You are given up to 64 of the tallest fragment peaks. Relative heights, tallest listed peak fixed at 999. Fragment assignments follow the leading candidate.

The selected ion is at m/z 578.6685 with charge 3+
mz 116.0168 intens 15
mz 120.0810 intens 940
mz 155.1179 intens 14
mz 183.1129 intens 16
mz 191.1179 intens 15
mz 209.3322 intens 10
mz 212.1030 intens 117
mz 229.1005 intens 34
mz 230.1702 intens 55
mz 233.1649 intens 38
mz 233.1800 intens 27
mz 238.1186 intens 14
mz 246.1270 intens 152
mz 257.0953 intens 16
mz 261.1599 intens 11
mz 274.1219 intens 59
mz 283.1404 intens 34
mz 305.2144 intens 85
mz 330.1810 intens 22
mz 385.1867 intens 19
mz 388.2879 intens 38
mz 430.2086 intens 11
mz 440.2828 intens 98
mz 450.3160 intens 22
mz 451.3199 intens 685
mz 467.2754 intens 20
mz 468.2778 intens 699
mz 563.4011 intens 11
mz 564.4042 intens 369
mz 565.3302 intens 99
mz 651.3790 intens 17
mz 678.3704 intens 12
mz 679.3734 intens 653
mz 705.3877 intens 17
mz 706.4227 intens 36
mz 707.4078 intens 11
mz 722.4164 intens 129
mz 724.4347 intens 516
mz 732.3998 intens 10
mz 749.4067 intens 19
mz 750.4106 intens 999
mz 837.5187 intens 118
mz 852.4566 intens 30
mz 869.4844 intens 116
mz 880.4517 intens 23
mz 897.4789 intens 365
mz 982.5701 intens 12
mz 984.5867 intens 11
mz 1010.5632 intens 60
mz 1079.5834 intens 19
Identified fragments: F immonium (120.0810) | int. PN (212.1030) | int. FI-CO (233.1649) | int. IC(cam)-CO (246.1270) | int. FI (261.1599) | int. IC(cam) (274.1219) | int. PNA (283.1404) | intact tag (305.2144) | int. PNAF (430.2086) | a1 (440.2828) | y1 (451.3199) | b1 (468.2778) | y2 (564.4042) | b2 (565.3302) | a3 (651.3790) | b3 (679.3734) | y3-H2O (706.4227) | y3-NH3 (707.4078) | a4 (722.4164) | y3 (724.4347) | b4-H2O (732.3998) | b4 (750.4106) | y4 (837.5187) | a5 (869.4844) | b5-NH3 (880.4517) | b5 (897.4789) | a6 (982.5701) | y5 (984.5867) | b6 (1010.5632)
Peptide matches:
* (tmtpro)-YPNAFIC(cam)LK(tmtpro) 0.99
Modifications: a TMTpro tag on the N-terminus, carbamidomethylation on C7 and a TMTpro tag on K9
Theoretical neutral mass: 1732.9831 Da
Precursor error: +0.3 ppm
Cleavages seen: 8 of 8
Source protein: Mimecan (OGN, A0A9F2N9E9)
Location: 282-290
Residues the ladder does not order: none

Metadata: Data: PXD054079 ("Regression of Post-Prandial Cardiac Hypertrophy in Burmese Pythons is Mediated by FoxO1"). The sample analysed here came from Python bivittatus. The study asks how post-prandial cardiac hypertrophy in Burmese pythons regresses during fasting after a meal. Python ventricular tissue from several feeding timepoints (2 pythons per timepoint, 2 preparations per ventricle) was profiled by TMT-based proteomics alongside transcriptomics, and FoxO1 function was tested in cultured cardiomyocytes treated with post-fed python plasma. Experimental condition: material: heart ventricle tissue; mixed: pooled feeding timepoints (TMT multiplex). enzyme=trypsin. MS used: Q Exactive HF-X. Charge deconvolution was applied to those fragments whose charge was readable.